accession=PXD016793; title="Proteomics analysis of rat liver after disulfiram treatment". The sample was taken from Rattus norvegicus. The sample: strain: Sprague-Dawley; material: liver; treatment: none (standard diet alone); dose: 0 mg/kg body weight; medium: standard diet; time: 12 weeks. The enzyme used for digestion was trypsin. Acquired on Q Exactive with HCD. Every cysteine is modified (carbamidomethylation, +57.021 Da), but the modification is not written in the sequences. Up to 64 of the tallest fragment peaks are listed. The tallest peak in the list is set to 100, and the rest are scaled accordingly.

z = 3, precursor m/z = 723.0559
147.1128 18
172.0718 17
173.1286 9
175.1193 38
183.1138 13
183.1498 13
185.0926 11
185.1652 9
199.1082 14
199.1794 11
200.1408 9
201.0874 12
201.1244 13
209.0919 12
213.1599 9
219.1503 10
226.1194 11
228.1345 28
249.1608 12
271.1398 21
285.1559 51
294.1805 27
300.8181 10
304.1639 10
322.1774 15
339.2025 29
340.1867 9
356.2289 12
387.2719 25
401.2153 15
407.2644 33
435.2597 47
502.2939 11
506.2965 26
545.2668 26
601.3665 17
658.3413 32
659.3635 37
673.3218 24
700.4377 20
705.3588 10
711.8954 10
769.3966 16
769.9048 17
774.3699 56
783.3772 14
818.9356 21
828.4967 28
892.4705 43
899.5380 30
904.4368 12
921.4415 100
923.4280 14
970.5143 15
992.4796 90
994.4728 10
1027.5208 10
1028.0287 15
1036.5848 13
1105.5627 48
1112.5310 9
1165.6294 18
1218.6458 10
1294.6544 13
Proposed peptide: INGVFVDKEEHAQVVDLVR (confidence 0.99)
Mods: none; Precursor error: +1.2 ppm; Explained intensity: 35%; Bonds covered: 17 of 18; Protein match: Na(+)/H(+) exchange regulatory cofactor NHE-RF3 (Pdzk1, Q9JJ40); Protein positions: 58-76; Protein's organism: Rattus norvegicus
Peak assignments: 175.1193: y1, 200.1408: a2, 228.1345: b2, 271.1398: NGV internal, 285.1559: b3, 304.1639: GVF internal, 387.2719: y3, 502.2939: y4, 601.3665: y5, 700.4377: y6, 711.8954: y12(2+), 769.3966: y13(2+), 769.9048: y13(2+) M+1, 818.9356: y14(2+), 828.4967: y7, 892.4705: y15(2+), 899.5380: y8, 970.5143: y17(2+), 1027.5208: y18(2+), 1028.0287: y18(2+) M+1, 1036.5848: y9, 1165.6294: y10, 1294.6544: y11